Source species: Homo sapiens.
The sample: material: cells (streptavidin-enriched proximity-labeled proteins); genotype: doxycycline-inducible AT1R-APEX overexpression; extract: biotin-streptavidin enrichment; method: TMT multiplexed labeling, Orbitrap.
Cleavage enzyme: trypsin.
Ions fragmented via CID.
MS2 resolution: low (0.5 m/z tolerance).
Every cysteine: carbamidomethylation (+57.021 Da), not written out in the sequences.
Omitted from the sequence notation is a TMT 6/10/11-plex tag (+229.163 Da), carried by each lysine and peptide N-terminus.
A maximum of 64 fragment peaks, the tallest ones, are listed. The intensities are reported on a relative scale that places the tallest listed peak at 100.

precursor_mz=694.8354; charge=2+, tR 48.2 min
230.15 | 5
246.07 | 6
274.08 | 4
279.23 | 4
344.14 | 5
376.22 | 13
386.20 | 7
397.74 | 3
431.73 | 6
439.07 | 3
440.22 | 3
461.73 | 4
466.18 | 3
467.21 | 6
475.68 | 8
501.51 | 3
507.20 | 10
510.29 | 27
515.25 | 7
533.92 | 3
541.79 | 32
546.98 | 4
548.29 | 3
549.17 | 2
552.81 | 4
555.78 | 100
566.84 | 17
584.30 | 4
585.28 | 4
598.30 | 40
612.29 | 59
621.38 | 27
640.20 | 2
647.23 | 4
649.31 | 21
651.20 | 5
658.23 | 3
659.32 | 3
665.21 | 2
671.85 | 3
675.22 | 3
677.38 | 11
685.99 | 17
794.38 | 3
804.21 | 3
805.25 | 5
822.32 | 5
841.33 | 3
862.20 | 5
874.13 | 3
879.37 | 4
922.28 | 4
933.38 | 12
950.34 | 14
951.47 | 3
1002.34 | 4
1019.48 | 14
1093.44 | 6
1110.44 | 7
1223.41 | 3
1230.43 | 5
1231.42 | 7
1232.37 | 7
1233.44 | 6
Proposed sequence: RECFGACLF
Certainty: secure
Calculated monoisotopic mass: 1387.6580 Da
Precursor mass error: -1.2 ppm
Protein: Clathrin heavy chain 1 (CLTC, Q00610)
Taxon: Homo sapiens
Measured neutral mass: 1387.656 Da
Order not shown by the fragments: none
Labelled peaks:
230.15 | 5 "unassigned"
246.07 | 6 "unassigned"
274.08 | 4 "unassigned"
279.23 | 4 "y2"
344.14 | 5 "unassigned"
376.22 | 13 "unassigned"
386.20 | 7 "b1"
397.74 | 3 "unassigned"
431.73 | 6 "unassigned"
439.07 | 3 "y3"
440.22 | 3 "unassigned"
461.73 | 4 "unassigned"
466.18 | 3 "unassigned"
467.21 | 6 "unassigned"
475.68 | 8 "unassigned"
501.51 | 3 "unassigned"
507.20 | 10 "unassigned"
510.29 | 27 "y4"
515.25 | 7 "b2"
533.92 | 3 "unassigned"
541.79 | 32 "unassigned"
546.98 | 4 "unassigned"
548.29 | 3 "unassigned"
549.17 | 2 "unassigned"
552.81 | 4 "unassigned"
555.78 | 100 "b7++"
566.84 | 17 "unassigned"
584.30 | 4 "unassigned"
585.28 | 4 "unassigned"
598.30 | 40 "unassigned"
612.29 | 59 "b8++"
621.38 | 27 "unassigned"
640.20 | 2 "unassigned"
647.23 | 4 "a3"
649.31 | 21 "unassigned"
651.20 | 5 "unassigned"
658.23 | 3 "b3-NH3"
659.32 | 3 "unassigned"
665.21 | 2 "unassigned"
671.85 | 3 "unassigned"
675.22 | 3 "b3"
677.38 | 11 "unassigned"
685.99 | 17 "parent-H2O++"
794.38 | 3 "a4"
804.21 | 3 "unassigned"
805.25 | 5 "b4-NH3"
822.32 | 5 "b4"
841.33 | 3 "unassigned"
862.20 | 5 "unassigned"
874.13 | 3 "unassigned"
879.37 | 4 "b5"
922.28 | 4 "unassigned"
933.38 | 12 "b6-NH3"
950.34 | 14 "b6"
951.47 | 3 "b6 isotope"
1002.34 | 4 "unassigned"
1019.48 | 14 "unassigned"
1093.44 | 6 "b7-NH3"
1110.44 | 7 "b7"
1223.41 | 3 "unassigned"
1230.43 | 5 "unassigned"
1231.42 | 7 "unassigned"
1232.37 | 7 "unassigned"
1233.44 | 6 "unassigned"